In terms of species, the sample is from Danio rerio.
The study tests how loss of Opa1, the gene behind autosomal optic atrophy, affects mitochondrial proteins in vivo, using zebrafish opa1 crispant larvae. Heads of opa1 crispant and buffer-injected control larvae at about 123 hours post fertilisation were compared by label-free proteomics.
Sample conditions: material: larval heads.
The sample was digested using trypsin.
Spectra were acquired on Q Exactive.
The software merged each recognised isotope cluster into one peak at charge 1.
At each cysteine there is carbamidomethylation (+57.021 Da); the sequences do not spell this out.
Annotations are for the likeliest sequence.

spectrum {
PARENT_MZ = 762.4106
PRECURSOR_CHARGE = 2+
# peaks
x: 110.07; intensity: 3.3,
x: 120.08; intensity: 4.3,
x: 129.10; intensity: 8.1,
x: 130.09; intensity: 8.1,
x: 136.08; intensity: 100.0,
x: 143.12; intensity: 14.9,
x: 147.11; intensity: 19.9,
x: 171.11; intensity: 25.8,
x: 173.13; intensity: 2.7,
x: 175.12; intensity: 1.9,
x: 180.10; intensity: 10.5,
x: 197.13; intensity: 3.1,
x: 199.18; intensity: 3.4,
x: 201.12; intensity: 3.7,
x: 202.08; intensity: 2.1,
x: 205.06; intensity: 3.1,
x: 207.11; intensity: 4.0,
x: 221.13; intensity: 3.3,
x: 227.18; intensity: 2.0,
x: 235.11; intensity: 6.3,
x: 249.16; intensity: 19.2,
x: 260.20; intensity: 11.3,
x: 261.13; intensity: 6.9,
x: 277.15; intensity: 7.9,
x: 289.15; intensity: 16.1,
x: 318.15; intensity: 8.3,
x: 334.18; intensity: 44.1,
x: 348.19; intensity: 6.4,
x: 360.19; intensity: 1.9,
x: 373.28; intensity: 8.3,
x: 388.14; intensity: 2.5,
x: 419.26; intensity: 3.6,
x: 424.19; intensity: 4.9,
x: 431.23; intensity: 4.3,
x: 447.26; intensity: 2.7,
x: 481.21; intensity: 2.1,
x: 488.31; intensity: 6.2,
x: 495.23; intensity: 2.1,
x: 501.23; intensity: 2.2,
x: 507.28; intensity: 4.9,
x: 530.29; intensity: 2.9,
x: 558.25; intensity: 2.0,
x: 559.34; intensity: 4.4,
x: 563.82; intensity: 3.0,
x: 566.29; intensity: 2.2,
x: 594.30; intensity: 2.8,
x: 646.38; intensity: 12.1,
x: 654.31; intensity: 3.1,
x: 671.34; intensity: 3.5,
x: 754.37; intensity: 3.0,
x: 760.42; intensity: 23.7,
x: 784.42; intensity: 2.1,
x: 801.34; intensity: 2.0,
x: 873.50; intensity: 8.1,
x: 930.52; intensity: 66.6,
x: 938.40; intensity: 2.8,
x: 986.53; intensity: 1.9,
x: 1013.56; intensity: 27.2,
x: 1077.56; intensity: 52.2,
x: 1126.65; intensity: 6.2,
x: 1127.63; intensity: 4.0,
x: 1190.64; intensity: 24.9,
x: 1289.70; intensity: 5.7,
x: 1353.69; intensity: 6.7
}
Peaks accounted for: 147.11 (y1 +K), 260.20 (y2 +I), 373.28 (y3 +L), 488.31 (y4 +D), 559.34 (y5 +A), 646.38 (y6 +S), 760.42 (y7 +N), 873.50 (y8 +L), 930.52 (y9 +G), 1077.56 (y10 +M[Oxidation]), 1190.64 (y11 +L), 1353.69 (y12 +Y), 171.11 (b2 +VA), 334.18 (b3 +Y), 447.26 (b4 +L), 594.30 (b5 +M[Oxidation]), 129.10 (y1-H2O), 130.09 (y1-NH3), 1013.56 (y10-CH4SO), 1126.65 (y11-CH4SO), 1289.70 (y12-CH4SO), 143.12 (a2), 419.26 (a4), 199.18 (int LI-CO), 202.08 (int NS), 205.06 (int M[Oxidation]G), 207.11 (int AY-CO), 227.18 (int LI), 235.11 (int AY), 249.16 (int YL-CO), 261.13 (int LM[Oxidation]), 277.15 (int YL), 318.15 (int LM[Oxidation]G), 348.19 (int AYL), 388.14 (int NSAD), 424.19 (int YLM[Oxidation]), 431.23 (int LM[Oxidation]GL), 481.21 (int YLM[Oxidation]G), 495.23 (int AYLM[Oxidation]), 136.08 (imm(Y))
Proposed peptide: VAYLM[Oxidation]GLNSADLIK
Certainty: 0.99
Mods: oxidation on M5; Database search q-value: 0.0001; Neutral mass: 1522.807 Da; Stretches of unproven order: V1-A2